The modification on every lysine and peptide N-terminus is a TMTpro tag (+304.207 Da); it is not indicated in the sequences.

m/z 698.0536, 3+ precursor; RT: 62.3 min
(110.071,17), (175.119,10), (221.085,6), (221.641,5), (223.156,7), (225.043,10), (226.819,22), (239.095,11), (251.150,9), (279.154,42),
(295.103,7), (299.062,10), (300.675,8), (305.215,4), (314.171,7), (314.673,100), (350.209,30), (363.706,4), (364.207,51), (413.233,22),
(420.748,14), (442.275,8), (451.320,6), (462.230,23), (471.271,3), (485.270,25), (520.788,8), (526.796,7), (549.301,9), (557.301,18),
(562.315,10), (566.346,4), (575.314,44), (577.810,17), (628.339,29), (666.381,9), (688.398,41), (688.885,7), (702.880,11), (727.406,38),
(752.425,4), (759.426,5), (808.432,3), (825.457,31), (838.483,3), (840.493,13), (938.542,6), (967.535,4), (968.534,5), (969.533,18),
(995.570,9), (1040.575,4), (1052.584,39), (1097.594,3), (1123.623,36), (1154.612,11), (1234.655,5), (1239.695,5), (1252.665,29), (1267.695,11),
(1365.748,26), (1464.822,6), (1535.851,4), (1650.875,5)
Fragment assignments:
175.12  y1 +R
462.23  y4 +GTE
575.31  y5 +I
688.40  y6 +I
825.46  y7 +H
413.23  y7^2
938.54  y8 +L
995.57  y9 +G
1052.58  y10 +G
526.80  y10^2
1123.62  y11 +A
562.32  y11^2
1252.67  y12 +E
1365.75  y13 +L
1464.82  y14 +V
1535.85  y15 +A
1650.88  y16 +D
442.28  b1 +H
221.64  b1^2
557.30  b2 +D
279.15  b2^2
628.34  b3 +A
314.67  b3^2
727.41  b4 +V
364.21  b4^2
840.49  b5 +L
420.75  b5^2
969.53  b6 +E
485.27  b6^2
1040.58  b7 +A
520.79  b7^2
1097.59  b8 +G
549.30  b8^2
1154.61  b9 +G
577.81  b9^2
1267.70  b10 +L
702.88  b11^2 +H
759.43  b12^2 +I
808.43  y7-NH3
1234.66  y12-H2O
1239.70  a10
223.16  int. LH-CO
251.15  int. LH
314.17  int. LEA
110.07  imm H
305.22  whole tag
ID: HDAVLEAGGLHIIGTER, probability 99%
Theoretical neutral mass: 2091.1397 Da
Matched intensity: 85%
Cleavages seen: 14 of 16
Measured neutral mass: 2091.139 Da

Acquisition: For digestion, trypsin was used. The spectra were recorded on Orbitrap Fusion Lumos.